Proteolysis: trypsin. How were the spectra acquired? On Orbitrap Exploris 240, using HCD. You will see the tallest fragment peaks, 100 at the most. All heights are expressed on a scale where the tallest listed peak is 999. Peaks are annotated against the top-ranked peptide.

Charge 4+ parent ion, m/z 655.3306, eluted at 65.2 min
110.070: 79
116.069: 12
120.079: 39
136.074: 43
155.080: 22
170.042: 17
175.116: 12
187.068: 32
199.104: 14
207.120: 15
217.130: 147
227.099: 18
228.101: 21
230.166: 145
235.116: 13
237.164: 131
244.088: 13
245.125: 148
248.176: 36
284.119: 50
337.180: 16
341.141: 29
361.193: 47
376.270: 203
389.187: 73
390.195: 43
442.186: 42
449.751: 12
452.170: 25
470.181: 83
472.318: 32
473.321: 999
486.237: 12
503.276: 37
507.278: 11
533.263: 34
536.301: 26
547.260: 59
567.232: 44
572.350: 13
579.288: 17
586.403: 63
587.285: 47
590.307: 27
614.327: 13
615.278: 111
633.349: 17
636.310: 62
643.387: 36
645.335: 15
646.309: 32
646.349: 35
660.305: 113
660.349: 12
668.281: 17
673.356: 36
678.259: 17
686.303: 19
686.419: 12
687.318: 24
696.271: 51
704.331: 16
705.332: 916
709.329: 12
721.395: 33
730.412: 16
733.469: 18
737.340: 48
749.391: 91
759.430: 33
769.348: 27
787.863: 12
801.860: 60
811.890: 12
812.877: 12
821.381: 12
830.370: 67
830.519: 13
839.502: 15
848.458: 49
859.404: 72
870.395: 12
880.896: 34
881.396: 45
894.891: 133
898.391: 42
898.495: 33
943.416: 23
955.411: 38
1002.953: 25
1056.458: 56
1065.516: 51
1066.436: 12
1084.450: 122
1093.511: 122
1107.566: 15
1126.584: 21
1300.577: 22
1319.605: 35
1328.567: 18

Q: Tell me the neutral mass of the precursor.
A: The expression (m/z − 1.00728) × 4 evaluates to 2617.293 Da.

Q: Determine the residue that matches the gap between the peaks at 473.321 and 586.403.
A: For a gap of 113.082, the match is leucine or isoleucine (L/I), with residue mass 113.084.

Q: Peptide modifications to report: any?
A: Yes, modified as follows: a TMT 6/10/11-plex tag on the N-terminus, carbamidomethylation on C1 and a TMT 6/10/11-plex tag on K20.

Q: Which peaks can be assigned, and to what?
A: 110.07 immonium H, 120.08 immonium F, 155.08 internal PG, 187.07 internal GE, 199.10 internal PE-CO, 207.12 internal PH-CO, 217.13 internal PF-CO, 227.10 internal PE, 230.17 cleaved tag, 235.12 internal PH, 237.16 y2^2, 244.09 internal GEG, 245.13 internal PF, 284.12 internal EPG, 341.14 internal PGEG, 376.27 y1, 389.19 internal PGPH, 390.20 b1, 470.18 internal PGEGE, 473.32 y2, 486.24 internal PGPHP, 503.28 b2, 547.26 b8^2, 567.23 internal PEPGEG, 586.40 y3, 590.31 b3, 615.28 internal PGPHPE, 660.31 b10^2, 687.32 b4-H2O, 705.33 b4, 733.47 y4, 737.34 b12^2, 801.86 b13^2, 830.37 b14^2, 830.52 y5, 859.40 b6, 894.89 b15^2, 943.42 b16^2, 1065.52 a8, 1093.51 b8, 1319.61 b10

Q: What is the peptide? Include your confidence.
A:
1. [TMT6plex]-C[Carbamidomethyl]LSDPGPHPEPGEGEPFIPK[TMT6plex]	99%

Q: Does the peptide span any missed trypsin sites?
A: Missed cleavages: none.

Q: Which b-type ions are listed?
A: b1, b2, b3, b4, b6, b8, b10, b12, b13, b14, b15 and b16.

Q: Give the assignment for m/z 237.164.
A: That's y2^2 at m/z 237.164, in other words the last 2 residues (PK), charge 2+.